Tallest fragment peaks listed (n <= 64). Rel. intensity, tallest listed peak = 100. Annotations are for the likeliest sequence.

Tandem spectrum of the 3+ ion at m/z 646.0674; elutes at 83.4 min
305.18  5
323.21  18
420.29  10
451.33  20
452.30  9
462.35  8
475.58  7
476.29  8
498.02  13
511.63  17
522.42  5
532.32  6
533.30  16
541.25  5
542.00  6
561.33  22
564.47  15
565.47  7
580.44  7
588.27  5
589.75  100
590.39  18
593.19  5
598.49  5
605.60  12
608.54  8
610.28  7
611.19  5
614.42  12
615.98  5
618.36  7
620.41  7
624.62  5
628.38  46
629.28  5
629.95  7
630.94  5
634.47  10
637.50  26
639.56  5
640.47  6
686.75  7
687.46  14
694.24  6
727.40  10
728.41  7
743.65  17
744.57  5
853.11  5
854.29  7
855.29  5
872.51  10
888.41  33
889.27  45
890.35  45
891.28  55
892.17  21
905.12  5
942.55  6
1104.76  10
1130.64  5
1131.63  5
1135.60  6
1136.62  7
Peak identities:
  451.33 y1+ +K[TMTpro]
  564.47 y2+ +L
  727.40 y3+ +Y
  942.55 y5+ +SQ
  498.02 b3++ +[TMTpro]-K[TMTpro]WA
  605.60 b5++ +SQ
  743.65 b7++ +YL
  565.47 y2+ iso1
Best match: [TMTpro]-K[TMTpro]WASQYLK[TMTpro]
Certainty: probable
Mods: a TMTpro tag on the N-terminus, a TMTpro tag on K1 and a TMTpro tag on K8; Molecular formula: C73[13C]21H149N15[15N]6O21; Bond coverage: 4 of 7; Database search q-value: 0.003; Protein match: Endoplasmic reticulum resident protein 29 (Erp29, P52555); Species: Rattus norvegicus

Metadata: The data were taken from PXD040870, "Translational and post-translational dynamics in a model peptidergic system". Source organism: Rattus norvegicus. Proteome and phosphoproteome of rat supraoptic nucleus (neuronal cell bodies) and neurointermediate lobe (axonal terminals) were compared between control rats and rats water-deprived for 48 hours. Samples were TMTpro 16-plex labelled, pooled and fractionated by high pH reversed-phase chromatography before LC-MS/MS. Recorded for this sample: strain: Sprague Dawley; material: supraoptic nucleus (neuronal cell bodies); group: treatments mixed within TMT plex: control and 48 h water deprivation; fraction: 13. The peptides come from proteins digested with trypsin. The fragmentation method was CID, and the measurements were made on Orbitrap Fusion Lumos. MS2 resolution: low (0.5 m/z tolerance).